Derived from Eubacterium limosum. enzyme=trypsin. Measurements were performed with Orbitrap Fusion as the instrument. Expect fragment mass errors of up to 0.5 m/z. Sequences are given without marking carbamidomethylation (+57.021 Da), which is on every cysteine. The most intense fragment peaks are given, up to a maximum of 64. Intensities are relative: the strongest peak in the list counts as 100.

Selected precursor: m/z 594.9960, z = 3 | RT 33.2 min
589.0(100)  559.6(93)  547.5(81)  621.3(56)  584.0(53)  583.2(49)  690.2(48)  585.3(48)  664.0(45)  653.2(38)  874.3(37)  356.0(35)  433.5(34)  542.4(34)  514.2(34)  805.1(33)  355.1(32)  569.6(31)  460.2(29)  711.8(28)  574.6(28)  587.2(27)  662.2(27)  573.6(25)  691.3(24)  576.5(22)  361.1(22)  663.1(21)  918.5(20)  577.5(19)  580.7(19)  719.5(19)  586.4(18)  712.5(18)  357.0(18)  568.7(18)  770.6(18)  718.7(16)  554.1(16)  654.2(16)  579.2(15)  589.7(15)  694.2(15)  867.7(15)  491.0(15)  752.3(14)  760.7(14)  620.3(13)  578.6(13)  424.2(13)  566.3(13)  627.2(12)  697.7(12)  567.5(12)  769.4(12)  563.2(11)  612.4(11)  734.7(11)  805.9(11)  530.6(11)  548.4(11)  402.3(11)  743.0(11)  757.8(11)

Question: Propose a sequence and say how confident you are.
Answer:
1) RNSAIPLLDLTEVDAR (very high)

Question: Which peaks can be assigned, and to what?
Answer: 547.5 (b10 2+), 621.3 (y11 2+), 690.2 (y6), 433.5 (b8 2+), 542.4 (b5), 805.1 (b15 2+), 460.2 (y4), 711.8 (b13 2+), 691.3 (y6 isotope), 361.1 (y3), 918.5 (y8), 491.0 (b9 2+), 752.3 (b7), 769.4 (b14 2+)

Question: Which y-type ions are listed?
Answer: y3, y4, y6, y8 and y11.